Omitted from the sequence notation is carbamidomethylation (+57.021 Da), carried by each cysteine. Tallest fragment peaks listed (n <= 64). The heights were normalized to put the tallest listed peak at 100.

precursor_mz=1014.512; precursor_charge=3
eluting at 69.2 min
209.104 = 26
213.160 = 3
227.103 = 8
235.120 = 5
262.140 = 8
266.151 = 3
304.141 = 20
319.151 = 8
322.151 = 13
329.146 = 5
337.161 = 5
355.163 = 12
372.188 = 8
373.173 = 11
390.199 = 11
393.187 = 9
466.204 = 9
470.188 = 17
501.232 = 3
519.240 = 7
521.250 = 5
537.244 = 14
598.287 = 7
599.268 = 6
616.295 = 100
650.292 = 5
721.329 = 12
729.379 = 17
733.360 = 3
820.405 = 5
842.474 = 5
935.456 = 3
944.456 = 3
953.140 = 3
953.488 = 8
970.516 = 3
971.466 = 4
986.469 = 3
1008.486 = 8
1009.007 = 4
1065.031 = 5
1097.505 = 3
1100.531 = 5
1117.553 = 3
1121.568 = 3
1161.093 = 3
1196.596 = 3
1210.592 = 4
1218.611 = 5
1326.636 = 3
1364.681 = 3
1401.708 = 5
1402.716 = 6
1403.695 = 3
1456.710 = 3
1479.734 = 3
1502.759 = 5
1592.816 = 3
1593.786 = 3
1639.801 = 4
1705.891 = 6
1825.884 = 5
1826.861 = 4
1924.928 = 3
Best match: SPHAQEAPVSIVGEHTGCTIQLLPEQDK
Posterior probability: 99%
Theoretical neutral mass: 3040.4924 Da | Bond coverage: 18 of 27 | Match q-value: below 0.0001 | Protein's organism: Felis catus | Precursor neutral mass: 3040.514 Da
Assignments: [(209.104, "internal-HA"), (213.160, "internal-IV"), (227.103, "internal-PE"), (235.120, "internal-PH"), (262.140, "y2"), (304.141, "b3-H2O"), (322.151, "b3"), (329.146, "internal-AQE"), (337.161, "internal-HAQ"), (355.163, "internal-PEQ"), (372.188, "y3-H2O"), (373.173, "y3-NH3"), (390.199, "y3"), (393.187, "b4"), (466.204, "internal-HAQE"), (470.188, "internal-PEQD"), (501.232, "y4-H2O"), (519.240, "y4"), (521.250, "b5"), (598.287, "y5-H2O"), (599.268, "y5-NH3"), (616.295, "y5"), (650.292, "b6"), (721.329, "b7"), (729.379, "y6"), (820.405, "y14²⁺"), (842.474, "y7"), (953.140, "y26³⁺"), (953.488, "y8-NH3"), (970.516, "y8"), (986.469, "b10-H2O"), (1008.486, "prec-H2O³⁺"), (1100.531, "b21²⁺"), (1117.553, "b11"), (1161.093, "y21²⁺"), (1196.596, "y22²⁺"), (1326.636, "b25²⁺"), (1401.708, "y12"), (1402.716, "b14"), (1502.759, "y13"), (1639.801, "y14"), (1825.884, "y16"), (1924.928, "y17")]

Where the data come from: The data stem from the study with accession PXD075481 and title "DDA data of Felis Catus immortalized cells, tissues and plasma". The sample derives from Felis catus. Recorded for this sample: material: brain tissue; health: healthy. Peptides were produced with trypsin as the protease. The peptide ions were fragmented by HCD; the mass spectrometer was Q Exactive HF.